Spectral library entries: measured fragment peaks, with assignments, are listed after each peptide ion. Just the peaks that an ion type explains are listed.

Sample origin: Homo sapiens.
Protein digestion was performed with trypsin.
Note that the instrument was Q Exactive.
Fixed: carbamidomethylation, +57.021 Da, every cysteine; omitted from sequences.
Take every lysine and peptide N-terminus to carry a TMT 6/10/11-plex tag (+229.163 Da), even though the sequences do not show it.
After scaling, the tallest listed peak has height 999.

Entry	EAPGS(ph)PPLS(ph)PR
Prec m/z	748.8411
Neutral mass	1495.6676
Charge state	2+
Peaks
158.0918; 46 [y1-NH3]
175.1186; 321 [y1]
230.1698; 409 [tag ion]
254.1605; 47 [y2-H2O]
255.1445; 88 [y2-NH3]
272.1709; 725 [y2]
331.2169; 325 [a1]
341.1928; 80 [y3-H3PO4]
359.2119; 837 [b1]
402.2537; 264 [a2]
430.2489; 763 [b2]
454.2740; 77 [y4-H3PO4]
527.3022; 89 [b3]
551.3301; 100 [y5-H3PO4]
556.3285; 42 [a4]
584.3216; 153 [b4]
648.3809; 999 [y6-H3PO4]
653.3442; 691 [b5-H3PO4]
746.3598; 47 [y6]
960.5251; 166 [b8-H3PO4]
//
How sure: high

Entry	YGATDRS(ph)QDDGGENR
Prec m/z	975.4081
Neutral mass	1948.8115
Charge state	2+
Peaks
112.0862; 477 [Imm-R-NH3]
158.0918; 159 [y1-NH3]
175.1184; 809 [y1]
230.1694; 999 [tag ion]
272.1342; 182 [y2-NH3]
289.1608; 605 [y2]
365.2375; 232 [a1]
393.2313; 233 [b1]
493.2968; 130 [a3]
515.2199; 193 [y5-NH3]
532.2452; 925 [y5]
622.3395; 122 [b4]
647.2732; 318 [y6]
737.3646; 421 [b5]
926.4286; 137 [p-H3PO4^2]
1205.5632; 164 [b9-H3PO4]
//
How sure: fairly high

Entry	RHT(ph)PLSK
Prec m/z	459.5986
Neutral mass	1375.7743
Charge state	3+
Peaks
110.0711; 303 [Imm-H]
112.0865; 33 [Imm-R-NH3]
193.6392; 109 [b1^2]
230.1698; 294 [tag ion]
253.6551; 88 [b2-NH3^2]
262.1679; 68 [b2^2]
303.6866; 999 [b3-H3PO4^2]
337.2253; 25 [y4^2]
352.2130; 73 [b4-H3PO4^2]
376.2751; 144 [y1]
386.2706; 210 [b1]
426.9395; 231 [p-H3PO4^3]
447.2730; 65 [y6-H3PO4^2]
463.3069; 407 [y2]
506.3027; 61 [b2-NH3]
576.3907; 185 [y3]
606.3647; 94 [b3-H3PO4]
673.4430; 350 [y4]
//
How sure: high